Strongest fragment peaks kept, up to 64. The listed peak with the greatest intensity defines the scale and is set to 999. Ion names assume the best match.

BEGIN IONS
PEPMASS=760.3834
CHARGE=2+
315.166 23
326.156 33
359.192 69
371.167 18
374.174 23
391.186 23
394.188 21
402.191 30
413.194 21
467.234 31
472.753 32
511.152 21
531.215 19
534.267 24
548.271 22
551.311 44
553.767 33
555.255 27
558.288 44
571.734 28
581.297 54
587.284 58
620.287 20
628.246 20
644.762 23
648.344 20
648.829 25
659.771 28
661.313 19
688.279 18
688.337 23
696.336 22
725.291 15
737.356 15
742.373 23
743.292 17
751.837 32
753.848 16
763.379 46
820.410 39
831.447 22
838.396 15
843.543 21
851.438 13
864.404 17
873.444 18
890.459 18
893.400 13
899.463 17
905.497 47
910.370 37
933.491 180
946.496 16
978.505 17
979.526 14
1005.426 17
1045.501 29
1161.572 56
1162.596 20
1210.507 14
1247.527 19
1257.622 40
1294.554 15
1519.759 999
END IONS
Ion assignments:
359.192,y3 +PDK
587.284,y5 +PM
648.344,y12^2
551.311,b5
763.379,b7 +PD
820.410,b8 +G
933.491,b9 +I
1161.572,b11 +PM
581.297,b11^2
402.191,b8-NH3^2
905.497,a9
326.156,int. PMP
Candidates:
1. SHLGRPDGIPMPDK [medium]
Neutral mass: 1518.752 Da

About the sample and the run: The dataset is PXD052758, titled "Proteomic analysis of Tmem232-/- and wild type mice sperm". The origin of the sample is Mus musculus. Recorded for this sample: material: sperm from caudal epididymis; time: 8 weeks old; multiplexed genotypes: Tmem232 knockout and wild type. Digestion: trypsin. What were the spectra measured on? timsTOF Pro. Processing: isotope clusters collapsed and converted to charge 1; other peaks left as measured.